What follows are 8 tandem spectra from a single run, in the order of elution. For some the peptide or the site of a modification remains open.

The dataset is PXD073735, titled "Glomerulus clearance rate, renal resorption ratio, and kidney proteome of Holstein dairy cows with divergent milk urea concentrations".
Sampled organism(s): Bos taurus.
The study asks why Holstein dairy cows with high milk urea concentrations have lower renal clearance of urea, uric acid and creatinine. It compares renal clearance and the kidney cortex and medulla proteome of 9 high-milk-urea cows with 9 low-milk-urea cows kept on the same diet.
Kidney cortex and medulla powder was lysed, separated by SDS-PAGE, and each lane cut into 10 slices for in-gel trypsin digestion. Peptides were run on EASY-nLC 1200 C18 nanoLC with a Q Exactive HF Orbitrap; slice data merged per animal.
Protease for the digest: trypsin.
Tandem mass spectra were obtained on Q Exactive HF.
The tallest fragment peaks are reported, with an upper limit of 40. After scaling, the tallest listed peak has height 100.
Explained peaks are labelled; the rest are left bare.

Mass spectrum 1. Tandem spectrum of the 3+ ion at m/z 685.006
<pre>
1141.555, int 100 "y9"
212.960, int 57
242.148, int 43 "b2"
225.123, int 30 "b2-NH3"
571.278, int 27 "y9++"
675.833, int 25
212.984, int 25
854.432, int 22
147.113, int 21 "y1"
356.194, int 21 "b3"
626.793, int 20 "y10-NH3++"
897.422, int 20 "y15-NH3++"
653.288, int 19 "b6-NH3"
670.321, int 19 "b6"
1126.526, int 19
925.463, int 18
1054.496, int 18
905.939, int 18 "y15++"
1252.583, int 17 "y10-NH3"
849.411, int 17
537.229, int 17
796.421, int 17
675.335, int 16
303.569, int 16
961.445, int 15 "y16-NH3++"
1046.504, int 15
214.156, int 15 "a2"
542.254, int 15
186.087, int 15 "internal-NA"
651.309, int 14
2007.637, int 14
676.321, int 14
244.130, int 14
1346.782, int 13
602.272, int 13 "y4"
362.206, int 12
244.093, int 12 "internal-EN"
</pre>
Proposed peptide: IQNAENIQPGEQKYEYK picked at isotope +1 90%

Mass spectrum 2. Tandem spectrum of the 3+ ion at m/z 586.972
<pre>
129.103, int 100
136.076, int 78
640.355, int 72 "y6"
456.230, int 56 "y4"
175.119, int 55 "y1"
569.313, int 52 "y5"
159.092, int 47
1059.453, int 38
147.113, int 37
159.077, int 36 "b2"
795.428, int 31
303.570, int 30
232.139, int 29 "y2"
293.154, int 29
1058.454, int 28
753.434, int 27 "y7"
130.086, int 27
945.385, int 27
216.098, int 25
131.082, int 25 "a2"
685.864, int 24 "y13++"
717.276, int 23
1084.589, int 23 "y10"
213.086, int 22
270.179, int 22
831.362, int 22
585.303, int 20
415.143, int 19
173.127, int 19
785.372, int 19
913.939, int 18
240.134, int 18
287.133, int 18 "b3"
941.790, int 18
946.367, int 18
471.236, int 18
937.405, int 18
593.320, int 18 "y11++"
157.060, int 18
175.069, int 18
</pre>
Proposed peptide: ASQTGQTALM(ox)LAISHGR picked at isotope +1 99%

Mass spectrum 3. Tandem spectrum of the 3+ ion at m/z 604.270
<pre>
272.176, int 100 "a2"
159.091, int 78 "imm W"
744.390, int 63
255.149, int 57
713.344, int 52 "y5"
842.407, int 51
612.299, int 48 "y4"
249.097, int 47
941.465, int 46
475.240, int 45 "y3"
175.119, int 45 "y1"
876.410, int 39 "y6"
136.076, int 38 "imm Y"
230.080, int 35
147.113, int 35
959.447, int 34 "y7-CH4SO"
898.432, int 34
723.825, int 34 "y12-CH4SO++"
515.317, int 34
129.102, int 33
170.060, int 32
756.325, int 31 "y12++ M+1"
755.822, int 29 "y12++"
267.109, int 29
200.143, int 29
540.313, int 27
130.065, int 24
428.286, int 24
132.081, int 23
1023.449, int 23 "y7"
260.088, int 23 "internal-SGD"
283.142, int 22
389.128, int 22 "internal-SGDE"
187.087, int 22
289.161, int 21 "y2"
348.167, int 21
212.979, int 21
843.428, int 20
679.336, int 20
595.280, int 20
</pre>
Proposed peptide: WLSGDEVM(ox)YTHWNR picked at isotope +1 99%

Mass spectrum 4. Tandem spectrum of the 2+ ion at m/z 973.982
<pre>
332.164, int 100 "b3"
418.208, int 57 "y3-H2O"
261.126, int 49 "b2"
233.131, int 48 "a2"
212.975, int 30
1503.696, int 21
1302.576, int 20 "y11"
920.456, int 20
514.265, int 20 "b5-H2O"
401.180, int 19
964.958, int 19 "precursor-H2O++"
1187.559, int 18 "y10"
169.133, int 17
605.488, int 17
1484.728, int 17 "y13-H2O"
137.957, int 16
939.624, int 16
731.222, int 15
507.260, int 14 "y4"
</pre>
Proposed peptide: M(ox)IALSIDSVEDHLAW(ox)SK 35%

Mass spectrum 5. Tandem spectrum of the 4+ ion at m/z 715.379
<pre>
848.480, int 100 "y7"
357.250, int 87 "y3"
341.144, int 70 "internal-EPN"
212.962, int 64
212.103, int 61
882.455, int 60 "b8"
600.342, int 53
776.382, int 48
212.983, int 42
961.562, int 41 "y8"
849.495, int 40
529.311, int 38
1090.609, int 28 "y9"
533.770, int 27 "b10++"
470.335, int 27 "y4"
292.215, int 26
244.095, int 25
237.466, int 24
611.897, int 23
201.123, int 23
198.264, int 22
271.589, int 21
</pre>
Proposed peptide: IANLM(ox)HVSPSLFTEPNEISQYLPIK picked at isotope +1 85%

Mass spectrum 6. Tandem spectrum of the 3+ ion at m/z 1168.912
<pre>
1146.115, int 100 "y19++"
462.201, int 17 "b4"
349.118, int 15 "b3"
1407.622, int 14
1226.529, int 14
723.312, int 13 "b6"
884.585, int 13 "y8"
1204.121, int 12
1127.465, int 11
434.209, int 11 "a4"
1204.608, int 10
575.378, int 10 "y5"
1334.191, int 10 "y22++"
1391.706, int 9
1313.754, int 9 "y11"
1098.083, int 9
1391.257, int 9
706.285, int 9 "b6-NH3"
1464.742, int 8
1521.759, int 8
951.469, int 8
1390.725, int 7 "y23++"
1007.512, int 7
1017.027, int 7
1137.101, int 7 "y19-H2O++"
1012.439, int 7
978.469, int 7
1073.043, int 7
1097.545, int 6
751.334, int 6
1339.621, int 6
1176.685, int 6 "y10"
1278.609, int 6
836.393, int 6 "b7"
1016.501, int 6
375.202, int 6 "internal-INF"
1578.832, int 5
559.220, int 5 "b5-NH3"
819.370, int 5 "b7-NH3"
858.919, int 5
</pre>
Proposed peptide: M(ox)SNINFLNFDPPIEEFHQHYEPLVTTLIK picked at isotope +2 50% / M(ox)SNINFLN(deam)FDPPIEEFHQHYEPLVTTLIK picked at isotope +1 30% / M(ox)SNIN(deam)FLNFDPPIEEFHQHYEPLVTTLIK picked at isotope +1 5%
Either deamidation, or the instrument picked a heavier isotope.

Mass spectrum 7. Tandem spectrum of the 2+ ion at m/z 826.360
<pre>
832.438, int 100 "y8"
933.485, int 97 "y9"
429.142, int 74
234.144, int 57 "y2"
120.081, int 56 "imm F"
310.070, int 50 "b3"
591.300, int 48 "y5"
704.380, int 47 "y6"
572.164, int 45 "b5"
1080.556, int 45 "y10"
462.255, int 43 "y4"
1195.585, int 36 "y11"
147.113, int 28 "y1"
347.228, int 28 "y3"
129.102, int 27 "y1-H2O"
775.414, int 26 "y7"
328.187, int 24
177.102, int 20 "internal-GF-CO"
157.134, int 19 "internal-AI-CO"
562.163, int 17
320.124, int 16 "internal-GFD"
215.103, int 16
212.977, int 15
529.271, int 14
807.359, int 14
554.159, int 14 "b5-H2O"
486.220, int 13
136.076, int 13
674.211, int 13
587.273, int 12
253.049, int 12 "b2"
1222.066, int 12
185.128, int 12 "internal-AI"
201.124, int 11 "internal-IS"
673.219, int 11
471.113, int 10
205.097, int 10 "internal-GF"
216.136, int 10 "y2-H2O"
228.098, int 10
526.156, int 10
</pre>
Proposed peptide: TC(triox)GFDFTGAIEDISK 90%

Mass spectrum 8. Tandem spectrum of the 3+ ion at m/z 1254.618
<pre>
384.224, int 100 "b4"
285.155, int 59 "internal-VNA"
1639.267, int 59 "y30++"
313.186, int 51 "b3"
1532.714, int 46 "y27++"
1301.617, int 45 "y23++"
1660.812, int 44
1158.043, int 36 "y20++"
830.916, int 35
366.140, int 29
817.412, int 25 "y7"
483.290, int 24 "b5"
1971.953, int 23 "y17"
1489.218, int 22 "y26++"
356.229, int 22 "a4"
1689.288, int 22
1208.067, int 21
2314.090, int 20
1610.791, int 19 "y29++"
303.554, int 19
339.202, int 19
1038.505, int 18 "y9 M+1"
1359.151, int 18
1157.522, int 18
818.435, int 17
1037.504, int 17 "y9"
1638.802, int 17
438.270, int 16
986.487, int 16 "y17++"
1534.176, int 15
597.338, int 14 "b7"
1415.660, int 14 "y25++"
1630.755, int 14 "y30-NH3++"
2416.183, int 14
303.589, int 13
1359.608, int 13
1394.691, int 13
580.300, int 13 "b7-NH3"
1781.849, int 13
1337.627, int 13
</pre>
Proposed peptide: VVNAVGGVSFLDSVTPMDYFPGLN(deam)LEGYPNRDSTK picked at isotope +2 90%